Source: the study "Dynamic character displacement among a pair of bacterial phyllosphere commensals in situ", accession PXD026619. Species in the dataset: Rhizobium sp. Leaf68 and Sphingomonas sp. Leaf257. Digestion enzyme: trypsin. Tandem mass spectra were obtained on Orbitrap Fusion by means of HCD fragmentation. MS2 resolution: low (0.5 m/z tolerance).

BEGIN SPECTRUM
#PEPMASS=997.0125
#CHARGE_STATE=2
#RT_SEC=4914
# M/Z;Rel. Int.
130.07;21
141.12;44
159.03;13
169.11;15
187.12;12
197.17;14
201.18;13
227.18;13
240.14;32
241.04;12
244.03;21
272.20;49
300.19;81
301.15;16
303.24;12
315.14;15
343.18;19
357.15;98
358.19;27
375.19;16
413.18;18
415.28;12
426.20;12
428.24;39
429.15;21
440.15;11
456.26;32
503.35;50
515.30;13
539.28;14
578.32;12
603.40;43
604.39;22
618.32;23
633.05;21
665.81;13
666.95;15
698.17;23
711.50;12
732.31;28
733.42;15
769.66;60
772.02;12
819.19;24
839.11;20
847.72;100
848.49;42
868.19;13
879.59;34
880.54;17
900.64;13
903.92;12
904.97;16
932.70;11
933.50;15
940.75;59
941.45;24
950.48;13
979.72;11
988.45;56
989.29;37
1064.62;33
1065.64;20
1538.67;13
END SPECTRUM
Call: IWGVTGDSLNAFNDSLRK
Probability correct: 99%
Elemental formula: C88H137N25O28; Monoisotopic mass: 1992.0065 Da; Precursor error: +2.0 ppm; Matched intensity: 59%; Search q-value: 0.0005; Measured neutral mass: 1992.010 Da; Order taken from the database: T5-D7, S8-L9, S15-L16, R17-K18
Peak annotations: 303.24 [y2], 503.35 [y4], 618.32 [y5], 732.31 [y6], 879.59 [y7], 950.48 [y8], 1064.62 [y9], 633.05 [y11²⁺], 769.66 [y14²⁺], 819.19 [y15²⁺], 847.72 [y16²⁺], 940.75 [y17²⁺], 300.19 [b2], 357.15 [b3], 456.26 [b4], 130.07 [y1-NH3], 933.50 [y8-NH3], 539.28 [b5-H2O], 711.50 [b7-H2O], 272.20 [a2], 428.24 [a4], 988.45 [parent-H2O²⁺], 159.03 [imm. W], 358.19 [b3 isotope], 733.42 [y6 isotope], 880.54 [y7 isotope], 1065.64 [y9 isotope]